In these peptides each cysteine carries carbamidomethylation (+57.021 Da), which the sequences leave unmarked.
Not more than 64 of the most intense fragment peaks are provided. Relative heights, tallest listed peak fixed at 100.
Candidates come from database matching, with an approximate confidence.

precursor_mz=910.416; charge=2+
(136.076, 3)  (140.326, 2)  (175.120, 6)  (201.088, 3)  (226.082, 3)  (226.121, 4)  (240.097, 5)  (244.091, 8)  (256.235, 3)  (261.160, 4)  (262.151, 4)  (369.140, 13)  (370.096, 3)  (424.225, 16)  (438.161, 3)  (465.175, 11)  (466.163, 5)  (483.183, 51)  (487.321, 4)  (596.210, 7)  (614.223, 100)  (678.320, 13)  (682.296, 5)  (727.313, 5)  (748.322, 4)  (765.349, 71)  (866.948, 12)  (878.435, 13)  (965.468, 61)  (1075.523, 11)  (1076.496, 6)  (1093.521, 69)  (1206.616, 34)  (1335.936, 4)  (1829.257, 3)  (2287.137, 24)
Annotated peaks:
| m/z | ion |
|---|---|
| 175.12 | y1 |
| 262.15 | y2 |
| 678.32 | y6 |
| 765.35 | y7 |
| 878.44 | y8 |
| 965.47 | y9 |
| 1093.52 | y10 |
| 1206.62 | y11 |
| 240.10 | b3 |
| 369.14 | b4 |
| 483.18 | b5 |
| 614.22 | b6 |
| 727.31 | b7 |
| 748.32 | y7-NH3 |
| 1075.52 | y10-H2O |
| 1076.50 | y10-NH3 |
| 465.18 | b5-H2O |
| 466.16 | b5-NH3 |
| 596.21 | b6-H2O |
| 201.09 | internal-AE |
Sequence: (pyro)-QGAENMIQSISSSNQSR
Confidence in the match: 99%
Modified residues: cyclisation to pyroglutamate on the N-terminus; Formula: C71H118N24O30S; Theoretical neutral mass: 1818.8166 Da; Backbone bonds with an ion: 11 of 16; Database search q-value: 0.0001

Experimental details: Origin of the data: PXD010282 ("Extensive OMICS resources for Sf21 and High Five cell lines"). Species in the dataset: Spodoptera frugiperda and Trichoplusia ni. Experimental condition: strain: High Five; material: cells; extract: tryptic peptides, high pH reversed-phase prefractionated; method: MaxQuant Andromeda peak list, HCD FTMS. Protein cleavage by trypsin. Fragments with a clear isotope pattern were recalculated as singly charged ions.